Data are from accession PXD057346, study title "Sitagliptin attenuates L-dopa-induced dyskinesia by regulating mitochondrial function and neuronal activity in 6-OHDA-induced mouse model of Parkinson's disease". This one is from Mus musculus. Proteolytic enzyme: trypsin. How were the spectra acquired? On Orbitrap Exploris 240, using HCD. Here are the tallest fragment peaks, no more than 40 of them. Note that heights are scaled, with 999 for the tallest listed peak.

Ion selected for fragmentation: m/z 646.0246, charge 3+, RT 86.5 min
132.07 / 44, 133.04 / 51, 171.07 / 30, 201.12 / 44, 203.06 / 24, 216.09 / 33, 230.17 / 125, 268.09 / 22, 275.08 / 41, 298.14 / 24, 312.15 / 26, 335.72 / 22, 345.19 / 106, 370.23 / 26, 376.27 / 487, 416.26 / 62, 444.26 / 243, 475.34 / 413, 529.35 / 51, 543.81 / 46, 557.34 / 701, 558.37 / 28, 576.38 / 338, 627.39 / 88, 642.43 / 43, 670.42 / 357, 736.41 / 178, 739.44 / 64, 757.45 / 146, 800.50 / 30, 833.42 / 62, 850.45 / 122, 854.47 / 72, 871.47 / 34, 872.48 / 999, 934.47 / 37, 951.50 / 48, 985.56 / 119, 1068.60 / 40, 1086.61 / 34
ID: (tmt)-DVLLSDLTNC(cam)TVK(tmt)
Chance of being right: 99%
Competing matches: none in contention
PTMs: a TMT 6/10/11-plex tag on the N-terminus, carbamidomethylation on C10 and a TMT 6/10/11-plex tag on K13; Elemental formula: C78[13C]8H148N18[15N]2O27S; Monoisotopic mass: 1935.0753 Da; Matched intensity: 93%; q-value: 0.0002; Source protein: Tubulin-specific chaperone C (Tbcc, Q8VCN9); Residues: 200-212
Peak identities:
132.07 / 44 <unassigned>, 133.04 / 51 <imm. C(cam)>, 171.07 / 30 <unassigned>, 201.12 / 44 <int LS>, 203.06 / 24 <int SD>, 216.09 / 33 <int TN>, 230.17 / 125 <cleaved tag>, 268.09 / 22 <unassigned>, 275.08 / 41 <int NC(cam)>, 298.14 / 24 <unassigned>, 312.15 / 26 <unassigned>, 335.72 / 22 <unassigned>, 345.19 / 106 <b1>, 370.23 / 26 <unassigned>, 376.27 / 487 <y1>, 416.26 / 62 <a2>, 444.26 / 243 <b2>, 475.34 / 413 <y2>, 529.35 / 51 <a3>, 543.81 / 46 <unassigned>, 557.34 / 701 <b3>, 558.37 / 28 <y3-H2O>, 576.38 / 338 <y3>, 627.39 / 88 <unassigned>, 642.43 / 43 <a4>, 670.42 / 357 <b4>, 736.41 / 178 <y4>, 739.44 / 64 <b5-H2O>, 757.45 / 146 <b5>, 800.50 / 30 <unassigned>, 833.42 / 62 <y5-NH3>, 850.45 / 122 <y5>, 854.47 / 72 <b6-H2O>, 871.47 / 34 <unassigned>, 872.48 / 999 <b6>, 934.47 / 37 <y6-NH3>, 951.50 / 48 <y6>, 985.56 / 119 <b7>, 1068.60 / 40 <b8-H2O>, 1086.61 / 34 <b8>